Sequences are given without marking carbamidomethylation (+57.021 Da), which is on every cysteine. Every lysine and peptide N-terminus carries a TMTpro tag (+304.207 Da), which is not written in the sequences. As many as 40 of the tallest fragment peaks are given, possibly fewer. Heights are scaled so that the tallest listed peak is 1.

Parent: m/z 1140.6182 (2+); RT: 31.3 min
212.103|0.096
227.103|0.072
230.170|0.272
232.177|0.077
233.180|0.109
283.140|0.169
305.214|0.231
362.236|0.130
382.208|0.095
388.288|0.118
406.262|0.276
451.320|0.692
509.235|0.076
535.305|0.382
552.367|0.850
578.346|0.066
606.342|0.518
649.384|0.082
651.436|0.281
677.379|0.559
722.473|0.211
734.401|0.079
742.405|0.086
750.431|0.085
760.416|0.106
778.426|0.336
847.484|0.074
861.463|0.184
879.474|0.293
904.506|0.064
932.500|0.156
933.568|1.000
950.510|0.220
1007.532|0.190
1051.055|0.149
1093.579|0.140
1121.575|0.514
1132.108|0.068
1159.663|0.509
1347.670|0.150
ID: TEAATTAGNPEPNAVTK, confident, 99%
PTMs: only the fixed ones
Elemental formula: C85[13C]14H164N22[15N]4O34
Intensity explained: 88%
Bonds covered: 14 of 16
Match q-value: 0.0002
Protein match: Microtubule-associated protein (Map4, A0A8I6ART8)
Protein's organism: Rattus norvegicus
Neutral mass: 2279.222 Da
Order not fixed by the main ion series: P10-E11, P12-N13
Ions assigned: 212.103 int. NP, 227.103 int. PE, 283.140 int. PNA, 305.214 whole tag, 382.208 int. PNAV, 406.262 b1, 451.320 y1, 509.235 int. PEPNA, 535.305 b2, 552.367 y2, 578.346 a3, 606.342 b3, 649.384 a4, 651.436 y3, 677.379 b4, 722.473 y4, 750.431 a5, 760.416 b5-H2O, 778.426 b5, 861.463 b6-H2O, 879.474 b6, 932.500 b7-H2O, 933.568 y6, 950.510 b7, 1007.532 b8, 1093.579 a9, 1121.575 b9, 1132.108 p-NH3²⁺, 1159.663 y8, 1347.670 b11

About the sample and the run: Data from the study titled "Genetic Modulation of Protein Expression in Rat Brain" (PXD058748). Sample organism: Rattus norvegicus. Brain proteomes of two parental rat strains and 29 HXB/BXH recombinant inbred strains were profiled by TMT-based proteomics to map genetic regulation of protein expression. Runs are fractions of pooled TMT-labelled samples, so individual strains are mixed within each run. Sample conditions: material: whole brain. Enzyme used for proteolysis: trypsin. Spectra were acquired by HCD fragmentation; the instrument was Orbitrap Fusion.